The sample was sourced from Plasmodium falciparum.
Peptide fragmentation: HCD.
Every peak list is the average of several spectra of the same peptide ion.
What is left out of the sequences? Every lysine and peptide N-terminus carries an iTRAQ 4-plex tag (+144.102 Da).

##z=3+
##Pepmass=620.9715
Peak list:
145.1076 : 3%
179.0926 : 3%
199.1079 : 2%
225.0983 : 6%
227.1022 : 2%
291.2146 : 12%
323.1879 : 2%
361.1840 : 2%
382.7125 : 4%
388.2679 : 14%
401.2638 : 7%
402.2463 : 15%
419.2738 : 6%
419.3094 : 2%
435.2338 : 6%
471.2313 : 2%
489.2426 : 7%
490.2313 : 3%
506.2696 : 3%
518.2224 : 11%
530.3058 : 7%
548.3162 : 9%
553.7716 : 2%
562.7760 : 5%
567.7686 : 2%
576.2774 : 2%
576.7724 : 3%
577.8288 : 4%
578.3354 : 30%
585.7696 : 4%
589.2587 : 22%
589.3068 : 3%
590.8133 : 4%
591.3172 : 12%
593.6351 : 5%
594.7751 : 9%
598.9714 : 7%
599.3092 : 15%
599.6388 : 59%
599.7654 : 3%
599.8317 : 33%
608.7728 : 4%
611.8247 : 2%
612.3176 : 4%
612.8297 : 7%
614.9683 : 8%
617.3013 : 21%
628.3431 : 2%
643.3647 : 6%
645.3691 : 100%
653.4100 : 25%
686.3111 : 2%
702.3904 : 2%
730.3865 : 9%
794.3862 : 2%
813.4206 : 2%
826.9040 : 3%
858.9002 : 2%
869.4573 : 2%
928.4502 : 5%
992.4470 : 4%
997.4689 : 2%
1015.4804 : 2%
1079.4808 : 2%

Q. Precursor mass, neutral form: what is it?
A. Applying (m/z − 1.00728) × 3 yields 1859.893 Da.

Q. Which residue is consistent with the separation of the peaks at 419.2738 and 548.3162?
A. Peak-to-peak difference 129.0424; matches glutamate (E), residue mass 129.0426.

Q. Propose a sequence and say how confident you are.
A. ESQQLM(ox)DSHPEQK
Conf.: confident, 99%
Runners-up: none

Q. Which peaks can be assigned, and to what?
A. whole tag 145.11, int(PE-CO) 199.11, int(SH) 225.10, int(PE) 227.10, y1 291.21, y4++ 323.19, b2 361.18, y5-H2O++ 382.71, y2-H2O 401.26, y2-NH3 402.25, y2 419.27, y6++ 435.23, b3-H2O 471.23, b3 489.24, y3-H2O 530.31, y3 548.32, a4 589.31, precursor-CH4SO+++ 599.64, b9-H2O++ 599.77, b9++ 608.77, precursor-H2O+++ 614.97, b4 617.30, y4-NH3 628.34, y4 645.37, a5 702.39, b5 730.39, y12++ 794.39, b6-CH4SO 813.42, y6 869.46, b7-CH4SO 928.45, b7 992.45, b8-CH4SO 1015.48, b8 1079.48

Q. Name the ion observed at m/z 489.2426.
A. m/z 489.2426 represents b3, namely the first 3 residues (ESQ), charge 1+.

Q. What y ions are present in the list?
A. y1, y2, y3, y4, y6 and y12.